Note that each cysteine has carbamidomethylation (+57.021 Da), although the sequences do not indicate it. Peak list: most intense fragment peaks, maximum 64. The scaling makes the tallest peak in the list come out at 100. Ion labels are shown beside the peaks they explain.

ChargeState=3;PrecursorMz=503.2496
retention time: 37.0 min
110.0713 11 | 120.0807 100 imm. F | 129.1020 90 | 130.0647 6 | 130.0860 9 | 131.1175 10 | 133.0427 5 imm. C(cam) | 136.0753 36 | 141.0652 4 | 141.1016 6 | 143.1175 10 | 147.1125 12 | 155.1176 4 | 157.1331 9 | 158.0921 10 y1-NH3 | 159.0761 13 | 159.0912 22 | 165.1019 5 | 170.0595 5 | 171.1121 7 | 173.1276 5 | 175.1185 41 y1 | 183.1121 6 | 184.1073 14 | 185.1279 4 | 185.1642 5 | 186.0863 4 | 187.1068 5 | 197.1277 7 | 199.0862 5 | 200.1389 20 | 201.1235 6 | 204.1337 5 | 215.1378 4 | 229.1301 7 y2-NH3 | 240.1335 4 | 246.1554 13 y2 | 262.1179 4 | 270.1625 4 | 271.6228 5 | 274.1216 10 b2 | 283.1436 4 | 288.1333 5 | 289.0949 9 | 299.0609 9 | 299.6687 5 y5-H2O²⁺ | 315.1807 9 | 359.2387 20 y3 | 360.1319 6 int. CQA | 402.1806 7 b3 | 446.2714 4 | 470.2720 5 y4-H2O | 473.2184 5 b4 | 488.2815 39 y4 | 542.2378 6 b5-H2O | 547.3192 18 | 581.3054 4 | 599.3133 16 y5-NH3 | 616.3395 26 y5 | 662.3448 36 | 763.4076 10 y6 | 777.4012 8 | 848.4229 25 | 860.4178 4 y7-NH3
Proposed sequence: LCQASANFQEIAR
Reliability: 0.99
Lower-ranked matches: none
Elemental formula: C63H102N20O21S
Precursor error: +1.4 ppm
Bond coverage: 9 of 12
Protein match: Uncharacterized protein (PHATR_46929, B5Y488)
Measured neutral mass: 1506.727 Da
Stretches of unproven order: L1-C2, S5-N7

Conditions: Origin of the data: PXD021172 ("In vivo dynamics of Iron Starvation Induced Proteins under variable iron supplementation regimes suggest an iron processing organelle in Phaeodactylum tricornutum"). organism=Phaeodactylum tricornutum. Sample details: material: cells. Peptides were generated by digestion with trypsin. Instrument of acquisition: Q Exactive Plus.